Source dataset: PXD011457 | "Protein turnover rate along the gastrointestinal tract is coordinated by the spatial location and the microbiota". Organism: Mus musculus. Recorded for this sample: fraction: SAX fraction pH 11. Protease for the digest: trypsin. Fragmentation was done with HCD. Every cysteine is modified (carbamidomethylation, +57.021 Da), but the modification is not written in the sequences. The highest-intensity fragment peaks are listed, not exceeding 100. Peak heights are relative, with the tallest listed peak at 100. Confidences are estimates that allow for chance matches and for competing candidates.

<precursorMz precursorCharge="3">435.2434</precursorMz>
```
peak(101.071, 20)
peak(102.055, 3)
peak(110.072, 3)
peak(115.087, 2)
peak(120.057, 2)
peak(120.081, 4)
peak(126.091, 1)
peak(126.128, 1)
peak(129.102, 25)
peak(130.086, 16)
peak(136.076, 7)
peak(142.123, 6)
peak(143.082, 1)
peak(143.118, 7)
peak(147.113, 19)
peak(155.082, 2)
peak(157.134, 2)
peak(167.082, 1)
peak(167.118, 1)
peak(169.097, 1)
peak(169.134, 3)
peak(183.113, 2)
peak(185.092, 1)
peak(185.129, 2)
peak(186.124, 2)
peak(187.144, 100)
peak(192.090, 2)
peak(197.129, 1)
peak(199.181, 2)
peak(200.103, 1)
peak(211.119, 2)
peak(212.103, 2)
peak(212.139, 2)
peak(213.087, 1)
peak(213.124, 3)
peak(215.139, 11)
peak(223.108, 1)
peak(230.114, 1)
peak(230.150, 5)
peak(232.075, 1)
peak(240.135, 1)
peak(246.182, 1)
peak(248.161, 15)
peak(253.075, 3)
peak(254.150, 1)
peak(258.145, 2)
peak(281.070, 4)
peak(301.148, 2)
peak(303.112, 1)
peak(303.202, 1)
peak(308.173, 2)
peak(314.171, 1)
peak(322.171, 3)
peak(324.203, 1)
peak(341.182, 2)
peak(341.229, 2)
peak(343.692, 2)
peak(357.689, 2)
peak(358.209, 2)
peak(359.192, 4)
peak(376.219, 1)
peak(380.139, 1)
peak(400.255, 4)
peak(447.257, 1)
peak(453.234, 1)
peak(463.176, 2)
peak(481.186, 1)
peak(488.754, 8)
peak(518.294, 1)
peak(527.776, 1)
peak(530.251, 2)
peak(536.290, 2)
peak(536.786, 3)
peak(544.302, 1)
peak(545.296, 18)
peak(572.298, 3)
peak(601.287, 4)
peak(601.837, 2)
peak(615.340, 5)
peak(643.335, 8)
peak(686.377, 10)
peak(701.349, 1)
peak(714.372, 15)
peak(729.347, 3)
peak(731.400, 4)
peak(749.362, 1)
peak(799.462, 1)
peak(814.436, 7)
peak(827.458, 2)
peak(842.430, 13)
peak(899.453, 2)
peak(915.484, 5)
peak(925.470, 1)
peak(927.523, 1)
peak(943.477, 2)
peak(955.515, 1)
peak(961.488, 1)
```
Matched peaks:
- 147.113: y1
- 248.161: y2
- 376.219: y3
- 447.257: y4
- 518.294: y5
- 749.362: y7
- 453.234: y8^2
- 488.754: y9^2
- 545.296: y10^2
- 601.837: y11^2
- 215.139: b2
- 129.102: y1-H2O
- 130.086: y1-NH3
- 230.150: y2-H2O
- 358.209: y3-H2O
- 359.192: y3-NH3
- 536.290: y10-H2O^2
- 536.786: y10-NH3^2
- 197.129: b2-H2O
- 187.144: a2
- 115.087: int. AA-CO
- 143.082: int. AA
- 157.134: int. LA-CO
- 185.129: int. LA
- 200.103: int. AQ
- 212.103: int. QT-H2O
- 230.114: int. QT
- 232.075: int. AC
- 303.112: int. ACA
- 341.229: int. LAR
- 101.071: Imm-Q
First choice: TLLARACAAQTK
Probability correct: 99%
Modifications: only the fixed ones
Molecular formula: C54H98N18O17S
Theoretical neutral mass: 1302.7078 Da
Explained intensity: 59%
Cleavages seen: 10 of 11
Taxon: Mus musculus
Stretches of unproven order: A6-C7